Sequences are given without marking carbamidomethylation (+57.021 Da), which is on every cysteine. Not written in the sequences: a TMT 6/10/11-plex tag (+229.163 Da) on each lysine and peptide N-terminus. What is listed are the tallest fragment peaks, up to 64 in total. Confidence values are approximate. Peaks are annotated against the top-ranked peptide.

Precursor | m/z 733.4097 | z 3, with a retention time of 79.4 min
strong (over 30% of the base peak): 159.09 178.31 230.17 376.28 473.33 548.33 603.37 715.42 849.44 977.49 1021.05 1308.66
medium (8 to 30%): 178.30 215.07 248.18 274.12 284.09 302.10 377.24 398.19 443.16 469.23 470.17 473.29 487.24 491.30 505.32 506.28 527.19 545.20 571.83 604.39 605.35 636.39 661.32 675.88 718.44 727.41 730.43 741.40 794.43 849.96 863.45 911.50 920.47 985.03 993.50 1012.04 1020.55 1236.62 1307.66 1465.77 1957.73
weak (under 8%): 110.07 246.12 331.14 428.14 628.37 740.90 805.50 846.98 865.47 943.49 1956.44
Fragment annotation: 376.28 is y_1 | 473.33 is y_2 | 636.39 is y_3 | 603.37 is y_6 2+ | 740.90 is y_8 2+ | 846.98 is y_10 2+ | 911.50 is y_11 2+ | 377.24 is b_1 | 506.28 is b_2 | 605.35 is b_3 | 718.44 is b_4 | 993.50 is b_6 | 675.88 is b_7 2+ | 1465.77 is b_8 | 863.45 is b_10 2+ | 727.41 is prec-H2O 3+ | 230.17 is cleaved tag | 741.40 is y_8 2+ M+1
Interpretation: FEVLCDKDPYPK
ID confidence: 99%
Alternative assignments: none
Precursor mass error: +0.5 ppm | Neutral mass: 2197.207 Da

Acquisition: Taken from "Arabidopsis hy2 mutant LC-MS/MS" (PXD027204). The biological material was derived from Arabidopsis thaliana. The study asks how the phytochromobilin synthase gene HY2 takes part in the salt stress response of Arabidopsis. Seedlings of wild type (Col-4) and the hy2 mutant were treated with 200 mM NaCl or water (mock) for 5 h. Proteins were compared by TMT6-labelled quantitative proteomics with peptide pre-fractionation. Sample details: strain: Col-4; material: seedlings; genotype: wild type; medium: half-strength Murashige and Skoog, 1% sucrose, agar; fraction: 5. Proteins were cut into peptides with trypsin. Mass spectrometer: Orbitrap Fusion Lumos. Fragmentation method: HCD.